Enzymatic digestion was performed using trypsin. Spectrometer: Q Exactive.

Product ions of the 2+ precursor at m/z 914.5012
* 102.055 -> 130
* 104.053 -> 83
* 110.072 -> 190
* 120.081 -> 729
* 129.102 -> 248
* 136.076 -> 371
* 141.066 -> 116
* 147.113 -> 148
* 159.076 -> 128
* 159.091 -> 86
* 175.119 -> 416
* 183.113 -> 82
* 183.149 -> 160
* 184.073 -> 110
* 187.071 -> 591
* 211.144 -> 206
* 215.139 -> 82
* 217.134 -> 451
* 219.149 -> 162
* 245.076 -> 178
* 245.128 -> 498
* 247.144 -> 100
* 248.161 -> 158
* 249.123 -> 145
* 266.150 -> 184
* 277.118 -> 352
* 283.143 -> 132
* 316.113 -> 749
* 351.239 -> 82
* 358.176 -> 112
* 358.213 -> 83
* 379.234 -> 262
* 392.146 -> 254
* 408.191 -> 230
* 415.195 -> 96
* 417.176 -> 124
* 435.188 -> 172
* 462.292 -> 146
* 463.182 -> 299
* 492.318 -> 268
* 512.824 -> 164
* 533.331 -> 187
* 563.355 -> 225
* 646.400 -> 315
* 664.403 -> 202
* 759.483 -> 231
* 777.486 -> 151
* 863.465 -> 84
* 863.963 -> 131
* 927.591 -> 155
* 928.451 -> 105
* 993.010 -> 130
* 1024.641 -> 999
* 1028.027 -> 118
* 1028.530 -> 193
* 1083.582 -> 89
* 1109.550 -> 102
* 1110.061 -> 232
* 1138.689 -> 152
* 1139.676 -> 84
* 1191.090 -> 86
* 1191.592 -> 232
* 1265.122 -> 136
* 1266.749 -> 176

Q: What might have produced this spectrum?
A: {"ADEFVGANPPALLATITK": "99%"}

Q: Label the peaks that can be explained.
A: [(147.113, "y1"), (248.161, "y2"), (462.292, "y4"), (533.331, "y5"), (927.591, "y9"), (1024.641, "y10"), (512.824, "y10²⁺"), (1138.689, "y11"), (1266.749, "y13"), (187.071, "b2"), (316.113, "b3"), (463.182, "b4"), (129.102, "y1-H2O"), (159.076, "a2"), (435.188, "a4"), (266.150, "internal PPA"), (283.143, "internal ANP"), (379.234, "internal PPAL"), (392.146, "internal DEF"), (492.318, "internal PPALL"), (563.355, "internal PPALLA"), (102.055, "imm E"), (120.081, "imm F")]

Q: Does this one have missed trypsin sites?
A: Zero.

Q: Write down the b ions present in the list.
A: b2, b3 and b4.

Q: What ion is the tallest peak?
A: At m/z 1024.641 the ion is y10, which denotes the last 10 residues (PPALLATITK), charge 1+.

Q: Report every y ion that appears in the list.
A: y1, y2, y4, y5, y9, y10, y11 and y13.